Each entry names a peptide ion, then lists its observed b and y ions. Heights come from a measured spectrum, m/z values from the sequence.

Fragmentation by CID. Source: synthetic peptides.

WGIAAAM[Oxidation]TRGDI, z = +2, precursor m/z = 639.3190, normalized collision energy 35
244.108/22 [b2]
247.129/1 [y2]
304.150/1 [y3]
357.192/20 [b3]
390.189/1 [y7++]
428.229/14 [b4]
460.251/13 [y4]
461.227/7 [y9++]
487.747/11 [b9++]
499.266/18 [b5]
516.258/8 [b10++]
517.769/12 [y10++]
546.279/5 [y11++]
561.299/23 [y5]
570.303/7 [b6]
573.772/100 [b11++]
708.334/19 [y6]
717.339/7 [b7]
779.372/60 [y7]
818.387/3 [b8]
850.409/59 [y8]
921.446/78 [y9]
974.488/5 [b9]
1031.509/4 [b10]
1034.530/8 [y10]
1091.551/6 [y11]
1146.536/4 [b11]

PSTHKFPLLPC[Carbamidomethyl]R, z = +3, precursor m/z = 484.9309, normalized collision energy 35
168.078/1 [y2++]
175.119/6 [y1]
185.092/6 [b2]
212.103/1 [b4++]
216.605/7 [y3++]
273.147/4 [y4++]
276.150/8 [b5++]
286.140/1 [b3]
329.689/1 [y5++]
335.150/3 [y2]
349.685/17 [b6++]
378.215/46 [y6++]
398.211/11 [b7++]
423.199/10 [b4]
432.202/100 [y3]
451.749/15 [y7++]
454.753/38 [b8++]
511.295/78 [b9++]
515.797/6 [y8++]
545.286/32 [y4]
551.294/14 [b5]
559.821/1 [b10++]
584.326/8 [y9++]
634.850/14 [y10++]
639.837/7 [b11++]
658.370/9 [y5]
678.366/18 [y11++]
698.362/22 [b6]
755.423/29 [y6]
795.415/6 [b7]
902.492/4 [y7]
908.499/1 [b8]
1021.583/3 [b9]
1030.587/1 [y8]

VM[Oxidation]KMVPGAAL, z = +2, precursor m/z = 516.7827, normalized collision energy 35
203.139/8 [y2]
247.111/5 [b2]
274.176/1 [y3]
303.161/1 [b5++]
331.198/2 [y4]
375.206/3 [b3]
380.198/1 [b7++]
393.731/1 [y8++]
415.717/10 [b8++]
428.250/100 [y5]
451.235/74 [b9++]
467.248/2 [y9++]
506.247/6 [b4]
527.319/5 [y6]
605.315/79 [b5]
658.359/2 [y7]
702.368/3 [b6]
759.389/2 [b7]
786.454/16 [y8]
830.426/18 [b8]
901.463/10 [b9]
933.490/2 [y9]

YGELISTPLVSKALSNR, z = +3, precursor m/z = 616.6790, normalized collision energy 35
175.119/1 [y1]
221.092/6 [b2]
245.143/1 [y4++]
289.162/1 [y2]
344.709/1 [y6++]
350.135/15 [b3]
376.194/1 [y3]
388.225/2 [y7++]
437.759/1 [y8++]
463.219/23 [b4]
489.278/1 [y4]
542.827/13 [y10++]
560.315/3 [y5]
576.303/24 [b5]
593.351/20 [y11++]
636.867/87 [y12++]
644.861/1 [b12++]
663.335/2 [b6]
688.410/1 [y6]
693.409/100 [y13++]
736.922/1 [b14++]
749.951/54 [y14++]
764.383/1 [b7]
775.442/1 [y7]
780.438/1 [b15++]
814.473/16 [y15++]
842.983/15 [y16++]
861.435/1 [b8]
874.510/1 [y8]
974.519/1 [b9]
987.595/1 [y9]
1073.588/1 [b10]
1084.647/1 [y10]
1160.620/1 [b11]
1185.695/1 [y11]
1272.727/1 [y12]

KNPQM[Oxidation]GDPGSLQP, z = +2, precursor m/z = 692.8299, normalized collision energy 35
243.145/1 [b2]
244.129/1 [y2]
340.198/1 [b3]
357.213/1 [y3]
394.174/1 [b7++]
444.245/1 [y4]
468.257/1 [b4]
471.211/1 [b9++]
501.267/1 [y5]
514.727/1 [b10++]
571.269/6 [b11++]
598.320/12 [y6]
615.292/2 [b5]
635.298/100 [b12++]
672.313/1 [b6]
713.346/1 [y7]
770.368/1 [y8]
787.340/20 [b7]
884.393/1 [b8]
917.403/1 [y9]
941.415/1 [b9]
1028.447/4 [b10]
1045.462/1 [y10]
1141.531/11 [b11]
1142.515/8 [y11]
1256.558/1 [y12]
1269.589/3 [b12]

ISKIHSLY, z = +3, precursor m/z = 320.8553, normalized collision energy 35
165.113/12 [b3++]
182.081/37 [y1]
201.123/6 [b2]
260.132/9 [y4++]
290.184/5 [b5++]
295.165/1 [y2]
329.218/1 [b3]
380.721/7 [y6++]
382.197/1 [y3]
390.242/70 [b7++]
424.237/100 [y7++]
442.302/1 [b4]
519.256/1 [y4]
579.361/7 [b5]
632.340/1 [y5]
666.393/2 [b6]

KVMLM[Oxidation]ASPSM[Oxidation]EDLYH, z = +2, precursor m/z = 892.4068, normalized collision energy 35
319.140/10 [y2]
359.211/2 [b3]
389.204/1 [b7++]
432.224/14 [y3]
472.295/9 [b4]
481.246/1 [b9++]
504.211/3 [y8++]
547.251/9 [y4]
583.245/5 [y10++]
619.285/18 [b11++]
619.331/18 [b5]
656.763/3 [y11++]
676.294/15 [y5]
676.798/15 [b12++]
690.368/20 [b6]
713.305/21 [y12++]
733.340/7 [b13++]
777.400/59 [b7]
778.825/16 [y13++]
814.872/100 [b14++]
823.329/47 [y6]
828.359/91 [y14++]
874.453/67 [b8]
910.361/13 [y7]
961.485/6 [b9]
1007.414/79 [y8]
1094.446/39 [y9]
1108.520/5 [b10]
1165.483/36 [y10]
1237.562/7 [b11]
1312.518/17 [y11]
1352.589/24 [b12]
1425.603/9 [y12]
1465.674/26 [b13]
1556.643/6 [y13]
1628.737/82 [b14]
1655.711/1 [y14]

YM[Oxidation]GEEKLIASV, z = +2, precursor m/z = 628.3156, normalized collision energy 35
205.118/26 [y2]
276.155/22 [y3]
311.106/24 [b2]
368.127/3 [b3]
380.234/1 [y7++]
389.239/5 [y4]
434.199/2 [b7++]
444.755/1 [y8++]
473.266/1 [y9++]
490.742/7 [b8++]
497.170/13 [b4]
502.324/3 [y5]
526.260/23 [b9++]
546.784/17 [y10++]
569.776/78 [b10++]
754.308/5 [b6]
759.461/15 [y7]
867.392/20 [b7]
888.504/5 [y8]
945.525/76 [y9]
980.476/100 [b8]
1051.513/83 [b9]
1092.561/1 [y10]
1138.545/5 [b10]

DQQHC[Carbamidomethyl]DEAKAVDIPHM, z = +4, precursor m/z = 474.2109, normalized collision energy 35
144.062/1 [y2++]
150.058/19 [y1]
192.589/5 [y3++]
244.093/33 [b2]
249.131/6 [y4++]
255.109/3 [b4++]
287.117/9 [y2]
304.165/1 [y8+++]
306.644/2 [y5++]
335.124/1 [b5++]
356.178/3 [y6++]
371.486/3 [b9+++]
372.151/6 [b3]
384.170/100 [y3]
391.697/6 [y7++]
392.638/9 [b6++]
395.165/3 [b10+++]
428.188/15 [b11+++]
457.159/30 [b7++]
491.263/29 [y9++]
497.254/21 [y4]
504.225/6 [b13+++]
508.231/52 [y13+++]
509.210/35 [b4]
555.784/15 [y10++]
582.262/19 [b15+++]
592.243/9 [b10++]
593.603/11 [y15+++]
612.281/35 [y5]
613.298/27 [y11++]
641.778/8 [b11++]
669.241/58 [b5]
693.313/17 [y12++]
699.291/84 [b12++]
711.349/5 [y6]
755.833/9 [b13++]
761.842/2 [y13++]
782.387/8 [y7]
784.268/2 [b6]
804.360/5 [b14++]
825.872/1 [y14++]
910.482/1 [y8]
913.310/1 [b7]
981.519/1 [y9]
984.348/3 [b8]
1112.443/1 [b9]

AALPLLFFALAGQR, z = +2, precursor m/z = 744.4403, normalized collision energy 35
256.166/3 [b3]
303.178/4 [y2]
353.218/5 [b4]
360.199/36 [y3]
431.236/41 [y4]
455.251/1 [y8++]
466.302/10 [b5]
511.793/2 [y9++]
544.320/29 [y5]
568.335/1 [y10++]
579.386/29 [b6]
615.357/21 [y6]
616.861/100 [y11++]
673.403/27 [y12++]
726.455/56 [b7]
762.426/27 [y7]
873.523/21 [b8]
909.494/33 [y8]
944.560/34 [b9]
1022.578/8 [y9]
1057.644/32 [b10]
1128.682/42 [b11]
1135.662/1 [y10]
1185.703/10 [b12]
1232.715/19 [y11]
1313.762/14 [b13]

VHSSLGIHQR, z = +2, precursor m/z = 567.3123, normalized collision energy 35
175.119/2 [y1]
237.135/39 [b2]
303.178/6 [y2]
324.167/7 [b3]
362.217/1 [y6++]
411.199/2 [b4]
440.236/15 [y3]
449.249/6 [y8++]
480.257/1 [b9++]
517.778/41 [y9++]
524.283/13 [b5]
553.320/4 [y4]
581.304/2 [b6]
610.342/30 [y5]
694.388/10 [b7]
723.426/8 [y6]
810.458/30 [y7]
831.447/8 [b8]
897.490/100 [y8]
959.506/4 [b9]
1034.549/1 [y9]